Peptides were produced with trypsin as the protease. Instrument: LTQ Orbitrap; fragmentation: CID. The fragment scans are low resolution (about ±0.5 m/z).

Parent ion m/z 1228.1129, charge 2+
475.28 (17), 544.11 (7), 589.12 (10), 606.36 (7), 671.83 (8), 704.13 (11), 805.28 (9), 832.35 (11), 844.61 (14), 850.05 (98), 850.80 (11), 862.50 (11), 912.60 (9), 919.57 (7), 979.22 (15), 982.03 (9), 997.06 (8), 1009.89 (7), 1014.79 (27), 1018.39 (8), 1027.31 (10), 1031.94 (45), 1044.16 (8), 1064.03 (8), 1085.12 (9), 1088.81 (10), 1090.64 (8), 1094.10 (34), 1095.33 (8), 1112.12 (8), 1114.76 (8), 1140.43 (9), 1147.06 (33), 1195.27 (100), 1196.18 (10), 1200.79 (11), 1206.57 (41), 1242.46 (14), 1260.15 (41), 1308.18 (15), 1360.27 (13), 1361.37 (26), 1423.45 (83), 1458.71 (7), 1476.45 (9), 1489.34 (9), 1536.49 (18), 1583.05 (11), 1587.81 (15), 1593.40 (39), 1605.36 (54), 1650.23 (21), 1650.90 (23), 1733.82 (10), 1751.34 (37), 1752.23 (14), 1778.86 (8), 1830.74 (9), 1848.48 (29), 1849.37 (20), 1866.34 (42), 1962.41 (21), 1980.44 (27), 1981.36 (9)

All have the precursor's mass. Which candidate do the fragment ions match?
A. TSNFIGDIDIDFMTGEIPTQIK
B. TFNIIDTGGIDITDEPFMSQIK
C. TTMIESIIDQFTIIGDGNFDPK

TFNIIDTGGIDITDEPFMSQIK, listed as B.

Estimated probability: 0.99
What each peak is: 850.05 is y7, 979.22 is y8, 1094.10 is y9, 1195.27 is y10, 1308.18 is y11, 1423.45 is y12, 1536.49 is y13, 1593.40 is y14, 589.12 is b5, 704.13 is b6, 805.28 is b7, 1260.15 is b12, 1361.37 is b13, 1476.45 is b14, 1605.36 is b15, 1980.44 is b18, 1848.48 is y17-H2O, 1242.46 is b12-H2O, 1196.18 is y10 isotope, 1849.37 is y17-H2O isotope, 1981.36 is b18 isotope